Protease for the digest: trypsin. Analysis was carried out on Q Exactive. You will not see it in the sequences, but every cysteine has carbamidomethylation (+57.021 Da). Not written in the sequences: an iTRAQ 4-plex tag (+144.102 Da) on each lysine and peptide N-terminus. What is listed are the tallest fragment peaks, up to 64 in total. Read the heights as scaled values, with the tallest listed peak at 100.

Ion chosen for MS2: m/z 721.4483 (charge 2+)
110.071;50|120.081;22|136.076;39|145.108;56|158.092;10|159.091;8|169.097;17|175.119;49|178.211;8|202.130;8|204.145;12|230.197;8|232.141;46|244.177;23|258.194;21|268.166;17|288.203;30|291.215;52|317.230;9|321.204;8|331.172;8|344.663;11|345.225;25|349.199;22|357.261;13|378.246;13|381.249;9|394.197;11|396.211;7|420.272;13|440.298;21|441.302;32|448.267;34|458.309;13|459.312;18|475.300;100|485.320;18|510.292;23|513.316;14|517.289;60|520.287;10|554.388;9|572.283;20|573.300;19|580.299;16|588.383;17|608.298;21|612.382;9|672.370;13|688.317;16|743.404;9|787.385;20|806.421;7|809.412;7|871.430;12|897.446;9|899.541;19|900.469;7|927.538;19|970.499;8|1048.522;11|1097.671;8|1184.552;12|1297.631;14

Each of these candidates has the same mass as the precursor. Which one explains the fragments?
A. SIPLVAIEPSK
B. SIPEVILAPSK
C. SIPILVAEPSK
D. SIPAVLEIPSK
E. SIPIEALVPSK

Pick D, SIPAVLEIPSK. Matched b and y ions by option: 6 for A, 6 for B, 6 for C, 9 for D and 6 for E.

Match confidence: 99%
Assigned peaks: 145.108 (intact tag), 204.145 (a(1)), 232.141 (b(1)), 268.166 (int. PAV), 291.215 (y(1)), 317.230 (a(2)), 345.225 (b(2)), 378.246 (y(2)), 381.249 (int. IPAV), 475.300 (y(3)), 485.320 (a(4)), 510.292 (int. PAVLE), 513.316 (b(4)), 588.383 (y(4)), 612.382 (b(5)), 1097.671 (y(9))